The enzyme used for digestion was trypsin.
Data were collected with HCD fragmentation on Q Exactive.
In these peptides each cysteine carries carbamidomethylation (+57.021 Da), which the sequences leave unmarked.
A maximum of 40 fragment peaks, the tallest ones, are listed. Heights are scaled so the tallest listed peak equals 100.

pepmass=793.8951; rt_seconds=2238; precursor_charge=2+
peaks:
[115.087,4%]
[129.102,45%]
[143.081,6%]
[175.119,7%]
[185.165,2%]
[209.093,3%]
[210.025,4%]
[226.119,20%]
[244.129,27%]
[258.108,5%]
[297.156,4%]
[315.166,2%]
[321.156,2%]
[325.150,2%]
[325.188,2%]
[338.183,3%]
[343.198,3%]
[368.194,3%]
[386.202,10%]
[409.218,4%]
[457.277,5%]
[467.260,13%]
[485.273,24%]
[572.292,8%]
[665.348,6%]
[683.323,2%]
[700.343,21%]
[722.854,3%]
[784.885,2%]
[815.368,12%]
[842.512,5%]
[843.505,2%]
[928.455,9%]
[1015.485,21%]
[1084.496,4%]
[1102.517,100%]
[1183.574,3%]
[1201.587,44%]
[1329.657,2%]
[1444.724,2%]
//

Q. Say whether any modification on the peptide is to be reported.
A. No.

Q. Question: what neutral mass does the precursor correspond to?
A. 1585.776 Da, the result of (m/z minus 1.00728) times 2.

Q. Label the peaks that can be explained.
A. 175.119 -> y1 +R; 338.183 -> y2 +Y; 409.218 -> y3 +A; 700.343 -> y5 +QY; 815.368 -> y6 +D; 928.455 -> y7 +L; 1102.517 -> y9 +SS; 1201.587 -> y10 +V; 665.348 -> y11(2+) +K; 1444.724 -> y12 +D; 722.854 -> y12(2+); 143.081 -> b2 +AA; 258.108 -> b3 +D; 386.202 -> b4 +K; 485.273 -> b5 +V; 321.156 -> y2-NH3; 683.323 -> y5-NH3; 1084.496 -> y9-H2O; 1183.574 -> y10-H2O; 368.194 -> b4-H2O; 467.260 -> b5-H2O; 115.087 -> a2; 457.277 -> a5; 784.885 -> p-H2O(2+); 244.129 -> int(DK); 315.166 -> int(ADK); 343.198 -> int(DKV)

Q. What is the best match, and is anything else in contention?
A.
1. AADKVSSLDQYAYR (0.99)

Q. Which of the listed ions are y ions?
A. y1, y2, y3, y5, y6, y7, y9, y10, y11 and y12.

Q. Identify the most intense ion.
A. It is y9 at m/z 1102.517: the last 9 residues (SSLDQYAYR), charge 1+.

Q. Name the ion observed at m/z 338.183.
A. For m/z 338.183, the assignment is y2: the last 2 residues (YR), charge 1+.